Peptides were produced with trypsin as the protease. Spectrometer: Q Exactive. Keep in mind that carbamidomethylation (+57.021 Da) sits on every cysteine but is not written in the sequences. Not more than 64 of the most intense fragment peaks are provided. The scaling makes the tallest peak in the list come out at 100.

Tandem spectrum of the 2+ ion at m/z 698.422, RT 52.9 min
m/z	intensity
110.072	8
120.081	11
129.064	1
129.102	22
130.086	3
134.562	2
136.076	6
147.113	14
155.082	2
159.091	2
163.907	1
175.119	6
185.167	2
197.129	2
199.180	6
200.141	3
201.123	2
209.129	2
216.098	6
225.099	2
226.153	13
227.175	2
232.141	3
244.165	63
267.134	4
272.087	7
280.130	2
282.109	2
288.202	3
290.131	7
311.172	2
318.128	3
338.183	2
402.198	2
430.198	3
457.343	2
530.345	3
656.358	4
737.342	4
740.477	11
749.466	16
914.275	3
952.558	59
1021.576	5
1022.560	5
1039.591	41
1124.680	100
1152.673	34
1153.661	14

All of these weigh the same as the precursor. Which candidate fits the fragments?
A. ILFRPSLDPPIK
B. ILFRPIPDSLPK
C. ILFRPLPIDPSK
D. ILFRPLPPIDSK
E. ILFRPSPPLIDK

Candidate B. Totals of matched b and y ions: 4 for A, 9 for B, 5 for C, 5 for D and 3 for E.

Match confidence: 99%
Fragment ions: 120.081 = immonium F, 129.102 = y1-H2O+, 130.086 = y1-NH3+, 147.113 = y1+, 199.180 = a2+, 201.123 = int(SL), 226.153 = y2-H2O+, 227.175 = b2+, 244.165 = y2+, 530.345 = b4+, 656.358 = y6+, 740.477 = b6+, 952.558 = b8+, 1021.576 = b9-H2O+, 1022.560 = b9-NH3+, 1039.591 = b9+, 1124.680 = a10+, 1152.673 = b10+